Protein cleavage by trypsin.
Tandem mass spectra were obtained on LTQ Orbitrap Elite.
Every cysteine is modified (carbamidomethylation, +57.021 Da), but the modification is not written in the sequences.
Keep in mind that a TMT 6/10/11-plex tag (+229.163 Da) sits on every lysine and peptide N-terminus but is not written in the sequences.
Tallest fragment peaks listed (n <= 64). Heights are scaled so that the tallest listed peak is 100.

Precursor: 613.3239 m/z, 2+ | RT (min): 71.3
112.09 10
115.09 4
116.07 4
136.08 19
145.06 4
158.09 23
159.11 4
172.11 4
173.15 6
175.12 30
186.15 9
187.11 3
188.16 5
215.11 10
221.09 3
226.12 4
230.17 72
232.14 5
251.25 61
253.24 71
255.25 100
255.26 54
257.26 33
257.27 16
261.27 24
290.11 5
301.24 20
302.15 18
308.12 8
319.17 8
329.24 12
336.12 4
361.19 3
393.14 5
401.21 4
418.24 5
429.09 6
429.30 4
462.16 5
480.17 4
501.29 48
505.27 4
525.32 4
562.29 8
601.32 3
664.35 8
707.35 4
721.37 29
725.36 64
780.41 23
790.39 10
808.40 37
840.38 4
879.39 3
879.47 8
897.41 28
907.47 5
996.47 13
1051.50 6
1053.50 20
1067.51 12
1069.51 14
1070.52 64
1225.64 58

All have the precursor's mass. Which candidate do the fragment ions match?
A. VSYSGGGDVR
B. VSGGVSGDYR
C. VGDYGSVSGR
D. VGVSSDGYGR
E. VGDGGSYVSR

(C)
b and y ion matches: 4 for A, 3 for B, 15 for C, 5 for D and 6 for E.

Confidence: almost certain
Fragment assignments: 230.17: whole tag; 725.36: y7; 1225.64: parent; 501.29: b3; 808.40: b6; 175.12: y1; 721.37: b5; 897.41: y9; 780.41: a6; 158.09: y1-17; 301.24: a1; 136.08: Y immonium; 302.15: y3-17; 329.24: b1; 790.39: b6-18; 112.09: R-17 immonium; 215.11: y2-17; 319.17: y3; 879.47: a7; 664.35: b4; 562.29: y6; 308.12: internal YGS; 290.11: internal YGS-18; 232.14: y2; 393.14: internal GDYG; 907.47: b7; 418.24: y4; 336.12: internal GDY; 505.27: y5; 401.21: y4-17; 707.35: y7-18; 840.38: y8; 879.39: y9-18